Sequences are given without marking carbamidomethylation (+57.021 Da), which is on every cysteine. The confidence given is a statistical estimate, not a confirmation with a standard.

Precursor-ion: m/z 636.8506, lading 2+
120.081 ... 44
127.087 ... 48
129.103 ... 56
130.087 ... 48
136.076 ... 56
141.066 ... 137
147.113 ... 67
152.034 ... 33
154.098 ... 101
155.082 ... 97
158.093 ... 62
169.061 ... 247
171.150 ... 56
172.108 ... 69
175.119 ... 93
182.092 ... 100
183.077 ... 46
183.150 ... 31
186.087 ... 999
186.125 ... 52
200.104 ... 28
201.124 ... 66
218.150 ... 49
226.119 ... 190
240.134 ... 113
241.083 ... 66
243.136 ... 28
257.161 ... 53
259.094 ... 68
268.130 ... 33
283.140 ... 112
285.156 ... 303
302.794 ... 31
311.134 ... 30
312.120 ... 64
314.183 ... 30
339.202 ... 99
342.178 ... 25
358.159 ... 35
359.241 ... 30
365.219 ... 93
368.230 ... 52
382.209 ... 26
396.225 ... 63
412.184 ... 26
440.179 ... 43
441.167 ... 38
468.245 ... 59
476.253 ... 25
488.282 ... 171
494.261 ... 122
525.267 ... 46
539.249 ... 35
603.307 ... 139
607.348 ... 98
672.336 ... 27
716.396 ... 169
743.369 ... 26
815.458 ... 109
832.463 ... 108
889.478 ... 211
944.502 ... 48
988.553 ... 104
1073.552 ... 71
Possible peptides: {"ANVVGPQIEFAK": 0.99}
Mods: none
Monoisotopic mass: 1271.6874 Da
Mass error: -0.6 ppm
Intensity explained: 60%
Cleavages seen: 9 of 11
Protein: Large ribosomal subunit protein uL15 (rplO, B4F1K3)
Protein positions: 98-109
Neutral mass: 1271.687 Da
Peptide ends: one end was not made by the enzyme
Fragment annotation: 186.087 b2, 285.156 b3, 169.061 b2-17, 889.478 y8, 226.119 PQ internal, 494.261 y4, 283.140 GPQ internal, 832.463 y7, 988.553 y9, 339.202 PQI internal, 607.348 y5, 155.082 GP internal, 365.219 y3, 147.113 y1, 201.124 y2-17, 396.225 GPQI internal, 158.093 a2, 468.245 PQIE internal, 129.103 y1-18, 257.161 a3, 218.150 y2, 130.087 y1-17, 127.087 GP-28 internal, 120.081 imm F, 268.130 b3-17, 243.136 IE internal, 382.209 VGPQ internal, 476.253 y4-18

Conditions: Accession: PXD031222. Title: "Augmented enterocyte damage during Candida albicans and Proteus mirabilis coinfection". Species in the dataset: Candida albicans and Proteus mirabilis HI4320. The study asks why coinfection of enterocytes with Candida albicans and Proteus mirabilis causes more host cell damage than either microbe alone. For proteomics, P. mirabilis was grown in plain cell culture medium (KBM) or in Candida-conditioned KBM (CCM) for 5 h. Bacterial pellets (proteome) and supernatants (secretome) were analysed to compare hemolysin HpmA abundance. Conditions of this sample: strain: HI4320; medium: KBM cell culture medium; treatment: none (unconditioned medium); time: 5 h. The digesting enzyme was trypsin. Instrument: Q Exactive HF.